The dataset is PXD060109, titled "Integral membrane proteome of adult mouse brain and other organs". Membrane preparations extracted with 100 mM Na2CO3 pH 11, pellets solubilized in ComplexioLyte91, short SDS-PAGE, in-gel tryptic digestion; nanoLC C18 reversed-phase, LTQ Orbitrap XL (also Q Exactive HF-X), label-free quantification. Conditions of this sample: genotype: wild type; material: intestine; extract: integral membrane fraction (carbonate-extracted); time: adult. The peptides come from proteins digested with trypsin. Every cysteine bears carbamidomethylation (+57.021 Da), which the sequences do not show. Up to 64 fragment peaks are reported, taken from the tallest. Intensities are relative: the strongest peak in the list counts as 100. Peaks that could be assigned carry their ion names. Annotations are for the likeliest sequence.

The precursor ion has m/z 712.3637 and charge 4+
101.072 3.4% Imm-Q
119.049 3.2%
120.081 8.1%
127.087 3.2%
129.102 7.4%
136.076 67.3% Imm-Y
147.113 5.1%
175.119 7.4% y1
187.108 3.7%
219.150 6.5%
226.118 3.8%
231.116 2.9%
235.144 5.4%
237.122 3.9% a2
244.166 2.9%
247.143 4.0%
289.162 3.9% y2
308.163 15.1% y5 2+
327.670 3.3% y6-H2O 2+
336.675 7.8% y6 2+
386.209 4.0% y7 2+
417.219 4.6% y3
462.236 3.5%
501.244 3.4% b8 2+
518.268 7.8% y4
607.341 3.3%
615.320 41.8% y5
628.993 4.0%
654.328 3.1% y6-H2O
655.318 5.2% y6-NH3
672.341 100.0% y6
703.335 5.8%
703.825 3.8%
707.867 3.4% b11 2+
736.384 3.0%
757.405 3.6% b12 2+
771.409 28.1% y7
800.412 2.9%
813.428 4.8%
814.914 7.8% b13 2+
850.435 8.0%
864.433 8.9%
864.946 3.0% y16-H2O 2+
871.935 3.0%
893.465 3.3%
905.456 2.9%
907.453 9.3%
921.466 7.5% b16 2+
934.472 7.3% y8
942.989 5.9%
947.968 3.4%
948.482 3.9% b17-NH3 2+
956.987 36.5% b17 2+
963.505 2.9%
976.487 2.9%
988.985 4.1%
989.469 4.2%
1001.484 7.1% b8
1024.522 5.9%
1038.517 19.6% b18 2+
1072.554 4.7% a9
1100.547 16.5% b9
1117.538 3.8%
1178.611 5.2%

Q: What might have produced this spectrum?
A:
#1 TYTVRNEHVKWVDVGGAYVGPTQNR	0.99

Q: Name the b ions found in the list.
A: b8, b9, b11, b12, b13, b16, b17 and b18.

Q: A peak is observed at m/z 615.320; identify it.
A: m/z 615.320 is assigned as y5, that is, the last 5 residues (PTQNR), charge 1+.

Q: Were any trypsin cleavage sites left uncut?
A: The missed-cleavage count is 2, with no cut after R5 and K10.